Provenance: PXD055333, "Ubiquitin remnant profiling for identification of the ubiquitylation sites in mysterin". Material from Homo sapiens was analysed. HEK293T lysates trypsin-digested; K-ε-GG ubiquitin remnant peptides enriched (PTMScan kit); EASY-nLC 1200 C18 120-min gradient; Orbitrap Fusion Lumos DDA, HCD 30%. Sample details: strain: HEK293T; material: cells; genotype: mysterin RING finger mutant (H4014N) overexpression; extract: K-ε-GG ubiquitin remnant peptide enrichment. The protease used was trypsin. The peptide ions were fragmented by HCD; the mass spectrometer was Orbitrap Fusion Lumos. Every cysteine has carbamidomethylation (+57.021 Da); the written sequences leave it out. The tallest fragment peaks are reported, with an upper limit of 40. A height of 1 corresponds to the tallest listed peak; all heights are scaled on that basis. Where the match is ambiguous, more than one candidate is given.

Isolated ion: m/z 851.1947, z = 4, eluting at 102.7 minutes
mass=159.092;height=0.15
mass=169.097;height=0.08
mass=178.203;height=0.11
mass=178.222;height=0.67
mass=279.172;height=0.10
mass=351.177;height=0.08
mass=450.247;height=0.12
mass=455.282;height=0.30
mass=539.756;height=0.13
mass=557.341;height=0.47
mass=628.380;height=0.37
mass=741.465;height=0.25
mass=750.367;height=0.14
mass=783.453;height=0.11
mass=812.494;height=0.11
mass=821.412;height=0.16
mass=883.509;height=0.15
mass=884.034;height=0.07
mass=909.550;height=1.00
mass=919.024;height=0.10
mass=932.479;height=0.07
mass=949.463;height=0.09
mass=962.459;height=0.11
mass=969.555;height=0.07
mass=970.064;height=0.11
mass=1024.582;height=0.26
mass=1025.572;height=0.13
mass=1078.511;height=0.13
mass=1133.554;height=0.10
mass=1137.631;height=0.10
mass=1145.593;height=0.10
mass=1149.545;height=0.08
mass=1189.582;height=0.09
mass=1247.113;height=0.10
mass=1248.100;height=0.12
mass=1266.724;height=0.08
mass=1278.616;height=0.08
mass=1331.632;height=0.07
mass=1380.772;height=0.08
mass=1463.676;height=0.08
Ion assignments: 557.34 is y5, 279.17 is y5++, 628.38 is y6 +A, 741.47 is y7 +L, 812.49 is y8 +A, 909.55 is y9 +P, 455.28 is y9++, 1024.58 is y10 +D, 1266.72 is y12 +EL, 970.06 is y17++, 351.18 is b4, 450.25 is b5 +V, 750.37 is b7 +WN, 821.41 is b8 +A, 949.46 is b9 +Q, 1078.51 is b10 +E, 539.76 is b10++, 1149.55 is b11 +A, 1463.68 is b14 +QAD, 962.46 is b17++ +FAK(+114.04), 1189.58 is b21++, 1247.11 is b22++ +D, 1331.63 is b13-NH3, 169.10 is internal-PA, 159.09 is W immonium
First choice: AHAAVWNAQEAQADFAK(+114.04)VLELDPALAPVVSR [0.99]
PTMs: a diglycine remnant of ubiquitin on K17
Elemental formula: C152H237N43O46
Calculated monoisotopic mass: 3400.7528 Da
Mass error: -0.9 ppm
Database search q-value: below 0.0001
Source protein: AH receptor-interacting protein (AIP, O00170)
Organism: Homo sapiens
Measured neutral mass: 3400.750 Da